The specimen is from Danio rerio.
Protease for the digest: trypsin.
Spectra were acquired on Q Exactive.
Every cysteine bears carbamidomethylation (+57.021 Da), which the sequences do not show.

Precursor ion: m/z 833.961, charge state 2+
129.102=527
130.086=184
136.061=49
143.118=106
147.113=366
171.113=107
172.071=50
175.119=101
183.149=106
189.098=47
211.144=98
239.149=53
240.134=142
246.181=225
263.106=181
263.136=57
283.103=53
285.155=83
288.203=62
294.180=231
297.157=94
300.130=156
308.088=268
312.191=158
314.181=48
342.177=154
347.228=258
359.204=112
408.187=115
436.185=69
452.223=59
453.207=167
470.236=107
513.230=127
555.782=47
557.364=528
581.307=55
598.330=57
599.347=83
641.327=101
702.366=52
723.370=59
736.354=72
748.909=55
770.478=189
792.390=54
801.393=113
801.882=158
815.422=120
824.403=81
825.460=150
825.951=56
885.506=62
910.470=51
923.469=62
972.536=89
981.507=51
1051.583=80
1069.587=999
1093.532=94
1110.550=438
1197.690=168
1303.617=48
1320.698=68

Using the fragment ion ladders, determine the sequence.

Given a precursor m/z of 833.961 and a charge of 2+, the neutral mass equals 1665.907 Da.

The y series is read from the C-terminus and starts from water plus a proton (19.018):
y1 147.113: +128.095 = K
y2 246.181: +99.068 = V
y3 347.228: +101.047 = T
y5 557.364: +210.136 = possibly L/I + P (order not shown)
y(n) 885.506: +328.142 = residues not identified by this step
y(n) 972.536: +87.030 = S
y(n) 1069.587: +97.051 = P
y(n) 1197.690: +128.103 = K
MH+ exceeds the last y ion by 469.22, corresponding to residues not identified by this step

Take a proton (1.007) as the start and read the b series from the N-terminus:
b2 171.113: +170.106 = possibly A + V, or G + L/I (order not shown)
b3 285.155: +114.042 = N
b4 342.177: +57.022 = G
b5 470.236: +128.059 = Q
b6 598.330: +128.094 = K
b(n) 910.470: +312.140 = residues not identified by this step
b(n) 981.507: +71.037 = A
b(n) 1110.550: +129.043 = E
b(n) 1320.698: +210.148 = possibly L/I + P (order not shown)
Remainder from the last b ion to MH+ minus water: 328.21 = residues not identified by this step

Joining the ladders at b 910.470 and y 885.506: 128.05 = possibly Q, or A + G (order not shown)

So far the sequence reads <170.106>NGQKPS<128.05>AE<210.148>TVK, with masses in place of the unread parts.

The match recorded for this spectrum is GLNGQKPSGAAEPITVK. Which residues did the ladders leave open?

Gap 170.106 -> GL (170.106)
Gap 128.05 -> GA (128.059)
Gap 210.148 -> PI (210.137)
Total: 1665.905 Da calculated, 1665.907 Da from the precursor.

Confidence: confident, 99%
Peak identities:
1069.59 → y11
557.36 → y5
129.10 → y1-H2O
1110.55 → b12
147.11 → y1
347.23 → y3
294.18 → internal-PIT-H2O
246.18 → y2
130.09 → y1-NH3
1197.69 → y12
453.21 → b5-NH3
312.19 → internal-PIT
300.13 → internal-NGQ
342.18 → b4
513.23 → internal-PSGAAE
470.24 → b5
171.11 → b2
183.15 → internal-PI-CO
143.12 → a2
211.14 → internal-PI
1093.53 → b12-NH3
972.54 → y10
285.16 → b3
599.35 → y12 2+
1051.58 → y11-H2O
1320.70 → b14
885.51 → y9
452.22 → b5-H2O
598.33 → b6
748.91 → y15 2+
581.31 → b6-NH3
702.37 → b15-H2O 2+
910.47 → b10
981.51 → b11
172.07 → internal-NG
314.18 → a4
555.78 → b12 2+